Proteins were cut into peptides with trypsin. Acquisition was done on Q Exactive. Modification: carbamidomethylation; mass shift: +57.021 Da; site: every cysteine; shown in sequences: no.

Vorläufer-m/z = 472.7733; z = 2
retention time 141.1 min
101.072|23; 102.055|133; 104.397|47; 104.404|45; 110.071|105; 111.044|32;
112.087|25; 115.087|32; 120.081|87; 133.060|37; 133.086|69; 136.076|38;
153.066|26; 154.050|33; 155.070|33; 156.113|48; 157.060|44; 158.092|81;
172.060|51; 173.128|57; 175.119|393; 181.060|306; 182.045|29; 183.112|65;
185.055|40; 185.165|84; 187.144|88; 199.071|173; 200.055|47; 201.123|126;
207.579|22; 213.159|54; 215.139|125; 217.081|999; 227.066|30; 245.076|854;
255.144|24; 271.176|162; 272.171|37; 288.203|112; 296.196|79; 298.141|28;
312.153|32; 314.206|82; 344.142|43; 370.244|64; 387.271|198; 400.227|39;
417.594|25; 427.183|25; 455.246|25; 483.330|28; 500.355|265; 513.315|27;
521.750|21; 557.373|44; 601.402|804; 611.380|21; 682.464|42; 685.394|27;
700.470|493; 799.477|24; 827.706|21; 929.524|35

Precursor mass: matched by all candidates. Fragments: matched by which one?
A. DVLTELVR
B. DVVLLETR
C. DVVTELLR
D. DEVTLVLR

D fits best. Series b and y, matched ions: 2 for A, 1 for B, 2 for C and 8 for D.

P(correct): 99%
Interpreted peaks: y1 = 175.119, y2 = 288.203, y3 = 387.271, y4 = 500.355, y5 = 601.402, y6 = 700.470, b2 = 245.076, b3 = 344.142, y1-NH3 = 158.092, y2-NH3 = 271.176, y3-NH3 = 370.244, y4-NH3 = 483.330, y6-H2O = 682.464, b2-H2O = 227.066, b4-H2O = 427.183, a2 = 217.081, internal VT-CO = 173.128, internal VT-H2O = 183.112, internal LV-CO = 185.165, internal TL-CO = 187.144, internal VT = 201.123, internal LV = 213.159, internal TL = 215.139, internal VTL-H2O = 296.196, internal VTL = 314.206, imm(E) = 102.055, imm(R-NH3) = 112.087
Likely also present: VFTHMLTALQPR (3+, m/z 471.93): y2 = 272.171, y3 = 400.227, y4 = 513.315, y6 = 685.394, y8 = 929.524